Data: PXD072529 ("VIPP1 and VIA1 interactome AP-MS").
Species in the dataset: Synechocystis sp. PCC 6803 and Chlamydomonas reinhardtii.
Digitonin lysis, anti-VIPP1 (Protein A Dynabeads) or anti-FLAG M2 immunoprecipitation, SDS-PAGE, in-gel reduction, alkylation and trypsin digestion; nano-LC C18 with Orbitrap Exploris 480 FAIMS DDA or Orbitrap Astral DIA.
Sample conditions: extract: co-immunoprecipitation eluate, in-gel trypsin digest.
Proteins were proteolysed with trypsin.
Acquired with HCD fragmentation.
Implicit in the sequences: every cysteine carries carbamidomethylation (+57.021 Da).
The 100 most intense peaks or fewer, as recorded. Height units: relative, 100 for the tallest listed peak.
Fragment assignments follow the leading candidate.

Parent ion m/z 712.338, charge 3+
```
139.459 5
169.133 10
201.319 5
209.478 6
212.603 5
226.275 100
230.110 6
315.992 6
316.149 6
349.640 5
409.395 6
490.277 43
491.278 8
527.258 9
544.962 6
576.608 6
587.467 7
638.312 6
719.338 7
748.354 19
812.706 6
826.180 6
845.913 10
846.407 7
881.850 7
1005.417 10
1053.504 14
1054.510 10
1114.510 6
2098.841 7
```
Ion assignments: 490.277: y4, 1053.504: y9, 527.258: y9++, 719.338: y13++, 845.913: y16++ +PVG, 316.149: b3 +LSD, 491.278: y4 13C, 846.407: y16++ 13C, 1054.510: y9 13C
Candidates, best first:
- LSDEPVGPATDPDHVDPAFR, good
Modifications: none
Share of listed intensity explained: 32%
Source protein: Deoxyhypusine synthase (CHLRE_01g018950v5, A0A2K3E612)
Position in protein: 26-45
Observed mass: 2133.992 Da